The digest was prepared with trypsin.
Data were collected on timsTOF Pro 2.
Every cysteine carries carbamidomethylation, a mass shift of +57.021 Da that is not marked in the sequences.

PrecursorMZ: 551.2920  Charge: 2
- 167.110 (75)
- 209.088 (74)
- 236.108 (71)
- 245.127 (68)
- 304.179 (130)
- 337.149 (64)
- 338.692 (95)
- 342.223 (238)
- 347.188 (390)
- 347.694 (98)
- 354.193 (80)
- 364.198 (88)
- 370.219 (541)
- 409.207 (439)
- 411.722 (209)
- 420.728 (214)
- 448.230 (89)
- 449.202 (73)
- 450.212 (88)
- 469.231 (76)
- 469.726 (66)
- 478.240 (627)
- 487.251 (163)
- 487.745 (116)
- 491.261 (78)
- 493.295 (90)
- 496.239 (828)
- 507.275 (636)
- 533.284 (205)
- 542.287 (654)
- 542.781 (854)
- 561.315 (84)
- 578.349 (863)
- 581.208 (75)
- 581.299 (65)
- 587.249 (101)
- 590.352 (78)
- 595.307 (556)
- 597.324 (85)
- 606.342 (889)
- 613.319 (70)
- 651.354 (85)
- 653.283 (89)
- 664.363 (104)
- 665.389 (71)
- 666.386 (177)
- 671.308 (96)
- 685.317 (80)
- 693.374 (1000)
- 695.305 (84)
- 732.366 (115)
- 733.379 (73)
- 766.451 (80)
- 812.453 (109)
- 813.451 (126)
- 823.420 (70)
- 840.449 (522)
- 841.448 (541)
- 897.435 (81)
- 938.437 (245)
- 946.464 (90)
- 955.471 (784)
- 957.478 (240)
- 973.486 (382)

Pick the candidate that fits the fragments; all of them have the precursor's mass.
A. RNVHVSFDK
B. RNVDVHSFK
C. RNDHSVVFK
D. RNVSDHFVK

A.

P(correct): 99%
Fragment annotation:
  342.223 a3
  347.188 b6^2+
  370.219 b3
  409.207 y3
  411.722 b7-18^2+
  420.728 b7^2+
  449.202 int VSFD
  469.231 b8-18^2+
  469.726 b8-17^2+
  478.240 b8^2+
  496.239 y4
  507.275 b4
  542.287 parent-18^2+
  542.781 parent-17^2+
  578.349 a5
  595.307 y5
  606.342 b5
  693.374 b6
  732.366 y6
  812.453 a7
  823.420 b7-17
  840.449 b7
  841.448 b7 M+1
  938.437 b8-17
  955.471 b8